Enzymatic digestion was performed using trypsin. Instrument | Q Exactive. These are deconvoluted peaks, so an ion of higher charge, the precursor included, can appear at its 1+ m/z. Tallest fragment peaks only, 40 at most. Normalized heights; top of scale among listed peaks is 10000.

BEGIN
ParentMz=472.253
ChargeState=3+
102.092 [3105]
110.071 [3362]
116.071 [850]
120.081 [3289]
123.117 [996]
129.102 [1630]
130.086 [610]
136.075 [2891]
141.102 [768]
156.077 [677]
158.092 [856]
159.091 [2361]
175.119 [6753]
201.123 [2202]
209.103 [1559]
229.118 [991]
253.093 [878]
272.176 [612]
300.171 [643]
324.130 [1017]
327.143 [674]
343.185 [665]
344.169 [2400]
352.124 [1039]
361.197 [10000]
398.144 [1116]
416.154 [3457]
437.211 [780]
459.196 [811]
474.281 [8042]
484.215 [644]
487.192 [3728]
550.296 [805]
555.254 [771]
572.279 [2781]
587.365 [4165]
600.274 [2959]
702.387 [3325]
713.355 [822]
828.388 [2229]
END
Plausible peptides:
1) YDHALLDLLWR: 99%
Mods: none
Theoretical neutral mass: 1413.7405 Da
Share of listed intensity explained: 82%
Bonds covered: 8 of 10
Measured neutral mass: 1413.737 Da
Residues the ladder does not order: Y1-H3
Ions assigned: 175.119 (y1); 361.197 (y2); 474.281 (y3); 587.365 (y4); 702.387 (y5); 416.154 (b3); 487.192 (b4); 600.274 (b5); 713.355 (b6); 828.388 (b7); 158.092 (y1-NH3); 344.169 (y2-NH3); 343.185 (y5-NH3++); 398.144 (b3-H2O); 459.196 (a4); 572.279 (a5); 201.123 (int(LD-CO)); 209.103 (int(HA)); 229.118 (int(LD)); 253.093 (int(DH)); 272.176 (int(LW-CO)); 300.171 (int(LW)); 324.130 (int(DHA)); 437.211 (int(DHAL)); 110.071 (imm(H)); 136.075 (imm(Y)); 159.091 (imm(W))